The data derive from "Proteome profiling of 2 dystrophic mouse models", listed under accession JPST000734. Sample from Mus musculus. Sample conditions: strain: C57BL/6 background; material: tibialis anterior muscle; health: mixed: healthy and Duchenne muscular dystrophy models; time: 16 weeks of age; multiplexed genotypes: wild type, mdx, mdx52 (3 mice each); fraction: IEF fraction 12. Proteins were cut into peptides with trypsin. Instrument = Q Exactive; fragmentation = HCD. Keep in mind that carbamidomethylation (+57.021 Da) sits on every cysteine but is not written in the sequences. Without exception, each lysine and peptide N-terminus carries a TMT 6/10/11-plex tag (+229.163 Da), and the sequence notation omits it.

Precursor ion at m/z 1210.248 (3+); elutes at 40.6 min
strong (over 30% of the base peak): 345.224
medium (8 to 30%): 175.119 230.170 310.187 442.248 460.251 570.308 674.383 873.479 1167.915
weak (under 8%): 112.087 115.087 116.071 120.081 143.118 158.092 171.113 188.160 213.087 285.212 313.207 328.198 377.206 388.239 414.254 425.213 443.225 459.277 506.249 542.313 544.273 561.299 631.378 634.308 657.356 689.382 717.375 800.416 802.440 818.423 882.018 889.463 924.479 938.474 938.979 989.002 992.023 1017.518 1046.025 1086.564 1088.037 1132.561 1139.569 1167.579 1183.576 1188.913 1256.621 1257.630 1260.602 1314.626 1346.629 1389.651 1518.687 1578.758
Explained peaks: 112.09: imm R-NH3, 120.08: imm F, 143.12: internal-GL-CO, 158.09: y1-NH3, 171.11: internal-GL, 175.12: y1, 213.09: internal-PD, 230.17: intact tag, 328.20: y3-NH3, 345.22: y3, 377.21: b1, 442.25: b2-CH4SO, 443.23: y4-NH3, 460.25: y4, 506.25: b2, 544.27: y5-NH3, 561.30: y5, 570.31: b3-CH4SO, 634.31: b3, 717.38: b4-CH4SO, 802.44: y7, 818.42: b5-CH4SO, 873.48: y8, 889.46: b6-CH4SO, 1017.52: b7-CH4SO, 1188.91: p-CH4SO^3, 1256.62: y13, 1260.60: b9-CH4SO, 1389.65: b10-CH4SO, 1518.69: b11-CH4SO
Match: M[Oxidation]EQFTAQNEEEKTGGM[Oxidation]AGGGPDALQTDGLR (strong, 90%)
Monoisotopic mass: 3627.7187 Da | Share of listed intensity explained: 68% | From protein: Synaptopodin-2 (Synpo2, Q91YE8) | Protein positions: 495-524 | Taxon: Mus musculus | Stretches of unproven order: F4-A17, G18-D22, L24-Q25, G28-L29